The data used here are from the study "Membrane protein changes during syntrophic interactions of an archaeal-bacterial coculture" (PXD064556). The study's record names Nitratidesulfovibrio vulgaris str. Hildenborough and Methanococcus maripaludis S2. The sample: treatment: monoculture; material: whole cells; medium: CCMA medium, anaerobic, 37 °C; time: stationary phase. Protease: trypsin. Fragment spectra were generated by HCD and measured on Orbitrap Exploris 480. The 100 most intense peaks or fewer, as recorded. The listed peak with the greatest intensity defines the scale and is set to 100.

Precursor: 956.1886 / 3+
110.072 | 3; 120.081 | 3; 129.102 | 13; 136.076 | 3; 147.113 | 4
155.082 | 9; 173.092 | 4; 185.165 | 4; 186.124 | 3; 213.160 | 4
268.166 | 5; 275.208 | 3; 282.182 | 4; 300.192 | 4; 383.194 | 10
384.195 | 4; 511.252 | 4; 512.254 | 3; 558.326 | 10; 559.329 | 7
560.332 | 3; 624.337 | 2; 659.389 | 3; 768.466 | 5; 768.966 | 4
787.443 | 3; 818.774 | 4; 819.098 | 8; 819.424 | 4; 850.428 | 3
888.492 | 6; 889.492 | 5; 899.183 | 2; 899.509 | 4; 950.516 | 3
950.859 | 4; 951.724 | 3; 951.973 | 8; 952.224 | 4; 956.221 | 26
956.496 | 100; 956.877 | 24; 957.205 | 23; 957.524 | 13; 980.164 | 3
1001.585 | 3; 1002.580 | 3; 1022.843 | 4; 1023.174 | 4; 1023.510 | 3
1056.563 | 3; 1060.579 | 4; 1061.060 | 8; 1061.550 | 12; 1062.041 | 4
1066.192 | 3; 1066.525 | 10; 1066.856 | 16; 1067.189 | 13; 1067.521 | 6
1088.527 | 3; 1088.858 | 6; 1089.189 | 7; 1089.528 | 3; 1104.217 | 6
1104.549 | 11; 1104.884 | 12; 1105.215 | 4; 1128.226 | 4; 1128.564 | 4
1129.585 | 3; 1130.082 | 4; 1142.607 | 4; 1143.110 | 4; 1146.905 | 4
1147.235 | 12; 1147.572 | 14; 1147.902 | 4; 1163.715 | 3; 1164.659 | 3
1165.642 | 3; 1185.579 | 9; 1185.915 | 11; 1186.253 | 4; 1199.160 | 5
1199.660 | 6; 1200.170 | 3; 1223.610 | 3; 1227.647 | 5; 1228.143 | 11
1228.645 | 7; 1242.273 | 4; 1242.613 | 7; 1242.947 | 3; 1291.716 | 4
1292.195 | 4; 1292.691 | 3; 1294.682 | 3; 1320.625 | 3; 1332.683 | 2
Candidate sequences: no reliable match